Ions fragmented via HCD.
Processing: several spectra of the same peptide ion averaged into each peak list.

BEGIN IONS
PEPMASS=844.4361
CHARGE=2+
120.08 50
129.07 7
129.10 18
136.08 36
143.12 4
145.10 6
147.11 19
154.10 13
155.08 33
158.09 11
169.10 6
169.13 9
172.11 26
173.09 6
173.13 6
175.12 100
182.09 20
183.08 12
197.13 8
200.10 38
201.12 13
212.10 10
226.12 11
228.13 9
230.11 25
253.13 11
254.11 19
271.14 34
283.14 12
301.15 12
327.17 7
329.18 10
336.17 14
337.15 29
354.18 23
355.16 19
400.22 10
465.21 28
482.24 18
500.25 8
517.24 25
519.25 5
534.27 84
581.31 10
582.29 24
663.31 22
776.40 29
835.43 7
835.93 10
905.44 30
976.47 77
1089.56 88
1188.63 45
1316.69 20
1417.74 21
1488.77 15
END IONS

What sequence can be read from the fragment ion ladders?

The precursor has m/z 844.4361 and charge 2+, which gives a neutral mass of 1686.858 Da.

y-ion series, C-terminus onward, starting at 19.018 (water plus a proton):
y1 175.12: +156.10 = R
y ion 534.27: +359.15 = a gap (residues unknown)
y ion 663.31: +129.04 = E
y ion 776.40: +113.09 = L/I
y ion 905.44: +129.04 = E
y ion 976.47: +71.03 = A
y ion 1089.56: +113.09 = L/I
y ion 1188.63: +99.07 = V
y ion 1316.69: +128.06 = Q
y ion 1417.74: +101.05 = T
y ion 1488.77: +71.03 = A
Beyond the last y ion, up to the whole peptide (MH+): 199.09 = a gap consistent with A + Q

The b ions, taken from the N-terminus, build up from a proton (1.007):
b2 200.10: +199.09 = a gap consistent with A + Q
b3 271.14: +71.04 = A
b5 500.25: +229.11 = a gap consistent with Q + T

What the steps support is {199.09}ATQVLAELE{359.15}R; they leave the rest open. L is written for L/I.

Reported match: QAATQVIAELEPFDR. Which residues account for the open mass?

The gap of 199.09 is QA, calculated 199.096.
The gap of 359.15 is PFD, calculated 359.148.
Total: 1686.858 Da calculated, 1686.858 Da from the precursor.

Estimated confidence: firm
Matched peaks: imm. F at 120.08, int(AT-CO) at 145.10, int(AT-H2O) at 155.08, y1-NH3+ at 158.09, a2+ at 172.11, int(AT) at 173.09, y1+ at 175.12, b2-H2O+ at 182.09, b2-NH3+ at 183.08, b2+ at 200.10, int(TQ-H2O) at 212.10, int(QV) at 228.13, int(TQ) at 230.11, b3-H2O+ at 253.13, b3-NH3+ at 254.11, b3+ at 271.14, int(ATQ-H2O) at 283.14, int(ATQ) at 301.15, int(TQV) at 329.18, b4-H2O+ at 354.18, b4-NH3+ at 355.16, int(ATQV) at 400.22, b5-H2O+ at 482.24, b5+ at 500.25, y4-NH3+ at 517.24, y4+ at 534.27, b6-H2O+ at 581.31, b6-NH3+ at 582.29, y5+ at 663.31, y6+ at 776.40, precursor-H2O++ at 835.43, precursor-NH3++ at 835.93, y7+ at 905.44, y8+ at 976.47, y9+ at 1089.56, y10+ at 1188.63, y11+ at 1316.69, y12+ at 1417.74, y13+ at 1488.77